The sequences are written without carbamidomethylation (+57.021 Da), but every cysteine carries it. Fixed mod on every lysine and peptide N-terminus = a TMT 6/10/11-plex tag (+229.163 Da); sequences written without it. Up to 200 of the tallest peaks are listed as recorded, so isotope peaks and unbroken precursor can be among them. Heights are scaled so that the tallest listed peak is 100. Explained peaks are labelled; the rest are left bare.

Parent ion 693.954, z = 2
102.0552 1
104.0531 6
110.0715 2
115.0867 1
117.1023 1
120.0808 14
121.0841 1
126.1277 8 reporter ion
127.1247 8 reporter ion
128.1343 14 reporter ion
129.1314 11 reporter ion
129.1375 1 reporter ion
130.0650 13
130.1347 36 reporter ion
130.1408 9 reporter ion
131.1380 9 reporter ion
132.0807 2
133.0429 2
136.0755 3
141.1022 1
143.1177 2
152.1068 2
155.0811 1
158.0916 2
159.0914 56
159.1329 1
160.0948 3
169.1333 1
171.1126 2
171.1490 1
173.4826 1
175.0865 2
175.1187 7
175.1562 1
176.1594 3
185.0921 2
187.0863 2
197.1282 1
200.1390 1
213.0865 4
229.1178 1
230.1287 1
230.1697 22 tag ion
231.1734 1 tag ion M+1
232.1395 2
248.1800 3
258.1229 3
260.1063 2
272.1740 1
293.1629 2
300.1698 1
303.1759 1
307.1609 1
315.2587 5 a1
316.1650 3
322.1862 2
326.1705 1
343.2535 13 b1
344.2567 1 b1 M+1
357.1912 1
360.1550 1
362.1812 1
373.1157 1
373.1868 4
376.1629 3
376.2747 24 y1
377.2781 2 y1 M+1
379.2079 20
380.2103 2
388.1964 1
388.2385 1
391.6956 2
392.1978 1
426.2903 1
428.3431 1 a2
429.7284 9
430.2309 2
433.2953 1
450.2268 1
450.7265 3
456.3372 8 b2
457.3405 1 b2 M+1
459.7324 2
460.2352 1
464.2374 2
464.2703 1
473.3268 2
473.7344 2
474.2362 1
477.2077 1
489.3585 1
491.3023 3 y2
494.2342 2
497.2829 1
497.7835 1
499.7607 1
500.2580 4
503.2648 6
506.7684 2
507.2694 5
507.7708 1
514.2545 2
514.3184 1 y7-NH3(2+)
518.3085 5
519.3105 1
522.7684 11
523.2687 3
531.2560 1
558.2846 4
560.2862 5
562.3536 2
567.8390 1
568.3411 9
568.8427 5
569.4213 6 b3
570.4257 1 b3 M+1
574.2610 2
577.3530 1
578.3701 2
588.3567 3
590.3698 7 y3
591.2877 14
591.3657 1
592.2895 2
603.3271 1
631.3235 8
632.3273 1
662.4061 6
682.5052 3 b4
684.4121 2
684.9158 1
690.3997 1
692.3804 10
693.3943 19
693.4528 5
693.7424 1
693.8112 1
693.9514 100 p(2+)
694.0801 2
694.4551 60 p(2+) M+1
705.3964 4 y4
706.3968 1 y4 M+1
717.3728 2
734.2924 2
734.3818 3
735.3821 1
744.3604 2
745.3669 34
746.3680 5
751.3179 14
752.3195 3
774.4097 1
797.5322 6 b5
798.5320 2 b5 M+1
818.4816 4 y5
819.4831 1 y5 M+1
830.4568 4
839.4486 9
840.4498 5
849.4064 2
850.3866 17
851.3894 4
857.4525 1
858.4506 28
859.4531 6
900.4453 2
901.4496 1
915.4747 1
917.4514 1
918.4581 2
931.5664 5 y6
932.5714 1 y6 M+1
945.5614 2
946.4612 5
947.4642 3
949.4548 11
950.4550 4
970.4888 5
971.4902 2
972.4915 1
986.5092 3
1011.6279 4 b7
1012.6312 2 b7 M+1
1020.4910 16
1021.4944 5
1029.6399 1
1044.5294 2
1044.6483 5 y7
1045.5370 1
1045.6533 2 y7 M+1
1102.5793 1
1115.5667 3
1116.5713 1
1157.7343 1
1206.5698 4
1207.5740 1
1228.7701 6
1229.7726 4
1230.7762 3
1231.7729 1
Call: IILLDVDK, 99%
Chemical formula: C59[13C]8H117N11[15N]2O17
Calculated mass: 1385.8899 Da
Share of listed intensity explained: 39%
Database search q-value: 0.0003
Precursor neutral mass: 1385.893 Da
Termini: one end was not made by the enzyme

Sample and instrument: Sample species: Oceanidesulfovibrio marinus. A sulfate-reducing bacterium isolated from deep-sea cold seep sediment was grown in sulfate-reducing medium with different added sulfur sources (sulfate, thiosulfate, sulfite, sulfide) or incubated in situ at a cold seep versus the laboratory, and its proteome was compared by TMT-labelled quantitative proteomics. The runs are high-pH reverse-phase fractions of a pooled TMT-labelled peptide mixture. Conditions of this sample: run type: fraction series; strain: CS1; material: cells. The protease used was trypsin. How were the spectra acquired? On Q Exactive Plus, using HCD.